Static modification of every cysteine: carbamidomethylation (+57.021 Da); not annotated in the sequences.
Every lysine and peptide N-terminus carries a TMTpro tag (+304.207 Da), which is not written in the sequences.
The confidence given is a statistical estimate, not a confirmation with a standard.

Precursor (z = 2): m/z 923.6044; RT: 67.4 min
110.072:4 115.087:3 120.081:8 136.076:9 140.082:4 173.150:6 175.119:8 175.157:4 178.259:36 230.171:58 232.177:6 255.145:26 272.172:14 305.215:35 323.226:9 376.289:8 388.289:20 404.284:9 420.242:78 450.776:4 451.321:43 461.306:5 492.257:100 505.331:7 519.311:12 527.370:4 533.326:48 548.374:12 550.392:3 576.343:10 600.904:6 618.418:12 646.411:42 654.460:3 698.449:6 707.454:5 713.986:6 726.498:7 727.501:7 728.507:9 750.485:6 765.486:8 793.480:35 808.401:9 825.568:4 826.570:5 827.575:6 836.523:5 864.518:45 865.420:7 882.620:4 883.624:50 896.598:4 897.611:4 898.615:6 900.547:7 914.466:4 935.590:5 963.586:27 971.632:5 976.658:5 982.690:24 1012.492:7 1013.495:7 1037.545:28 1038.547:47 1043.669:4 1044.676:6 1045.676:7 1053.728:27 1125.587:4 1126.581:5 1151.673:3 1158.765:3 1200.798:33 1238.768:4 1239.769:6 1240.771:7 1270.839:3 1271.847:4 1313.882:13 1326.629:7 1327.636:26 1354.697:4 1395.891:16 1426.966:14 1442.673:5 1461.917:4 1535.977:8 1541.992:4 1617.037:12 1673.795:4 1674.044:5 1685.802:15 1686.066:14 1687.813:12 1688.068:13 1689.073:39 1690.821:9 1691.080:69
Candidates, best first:
  DIIFAVKK (confidence 99%)
Modifications: only the fixed ones
Error: +1.8 ppm
Explained intensity: 41%
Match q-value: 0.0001
Protein match: Pyruvate dehydrogenase E1 component subunit beta, mitochondrial (Pdhb, Q9D051)
Measured neutral mass: 1845.194 Da
Residues whose order the peaks leave open: none
Fragment annotation: 451.321 -> y1, 883.624 -> y2, 982.690 -> y3, 1053.728 -> y4, 527.370 -> y4 2+, 1200.798 -> y5, 600.904 -> y5 2+, 1313.882 -> y6, 1426.966 -> y7, 713.986 -> y7 2+, 420.242 -> b1, 533.326 -> b2, 646.411 -> b3, 793.480 -> b4, 864.518 -> b5, 963.586 -> b6, 1395.891 -> b7, 698.449 -> b7 2+, 505.331 -> a2, 618.418 -> a3, 765.486 -> a4, 836.523 -> a5, 935.590 -> a6, 750.485 -> int. FAVK, 120.081 -> immonium F, 305.215 -> intact tag

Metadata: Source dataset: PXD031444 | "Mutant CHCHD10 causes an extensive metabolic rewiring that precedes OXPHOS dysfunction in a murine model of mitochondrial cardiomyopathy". Sample species: Mus musculus. Sample details: material: heart. The peptides result from digestion with trypsin. These are HCD spectra acquired on Orbitrap Fusion Lumos.